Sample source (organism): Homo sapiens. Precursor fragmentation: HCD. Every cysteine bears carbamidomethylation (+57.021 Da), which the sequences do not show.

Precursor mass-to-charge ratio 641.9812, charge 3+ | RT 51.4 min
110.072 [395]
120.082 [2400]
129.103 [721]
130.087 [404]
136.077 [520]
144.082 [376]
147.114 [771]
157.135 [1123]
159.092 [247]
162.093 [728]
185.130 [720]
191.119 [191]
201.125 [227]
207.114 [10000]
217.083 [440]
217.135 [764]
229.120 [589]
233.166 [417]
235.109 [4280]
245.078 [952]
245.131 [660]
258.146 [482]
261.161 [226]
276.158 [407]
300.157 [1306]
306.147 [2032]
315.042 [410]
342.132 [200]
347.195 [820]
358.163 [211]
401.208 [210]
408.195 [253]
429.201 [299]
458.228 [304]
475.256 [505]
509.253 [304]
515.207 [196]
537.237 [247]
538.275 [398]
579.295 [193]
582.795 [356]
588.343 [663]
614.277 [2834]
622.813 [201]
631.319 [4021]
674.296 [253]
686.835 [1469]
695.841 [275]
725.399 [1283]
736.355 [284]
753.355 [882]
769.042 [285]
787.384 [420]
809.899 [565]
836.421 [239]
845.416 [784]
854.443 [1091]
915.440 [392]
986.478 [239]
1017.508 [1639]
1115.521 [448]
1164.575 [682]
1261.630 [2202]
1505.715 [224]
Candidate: SFALDEPFYEHLQAEK (99%)
Modifications: none
Molecular formula: C89H126N20O28
Mass error: +8.7 ppm
Share of listed intensity explained: 85%
Bonds covered: 14 of 15
Protein match: Thrombospondin-2 (THBS2, P35442)
Protein positions: 172-187
Taxon: Homo sapiens
Observed mass: 1922.922 Da
Order not shown by the fragments: S1-F2
What each peak is: H immonium = 110.072 | F immonium = 120.082 | y1-H2O = 129.103 | y1-NH3 = 130.087 | Y immonium = 136.077 | y1 = 147.114 | int(AL-CO) = 157.135 | int(AL) = 185.130 | int(LD-CO) = 201.125 | a2 = 207.114 | int(DE-CO) = 217.083 | int(PF-CO) = 217.135 | int(LD) = 229.120 | b2 = 235.109 | int(DE) = 245.078 | int(PF) = 245.131 | y2-H2O = 258.146 | y2 = 276.158 | int(ALD) = 300.157 | b3 = 306.147 | int(DEP) = 342.132 | y3 = 347.195 | int(LDE) = 358.163 | int(PFY) = 408.195 | int(ALDE) = 429.201 | y4-NH3 = 458.228 | y4 = 475.256 | y8++ = 509.253 | int(EPFY) = 537.237 | y9++ = 582.795 | y5 = 588.343 | y10++ = 631.319 | int(PFYEH) = 674.296 | y11-H2O++ = 686.835 | y11++ = 695.841 | y6 = 725.399 | y12++ = 753.355 | int(PFYEHL) = 787.384 | y13++ = 809.899 | y14++ = 845.416 | y7 = 854.443 | y8 = 1017.508 | y9 = 1164.575 | y10 = 1261.630 | y12 = 1505.715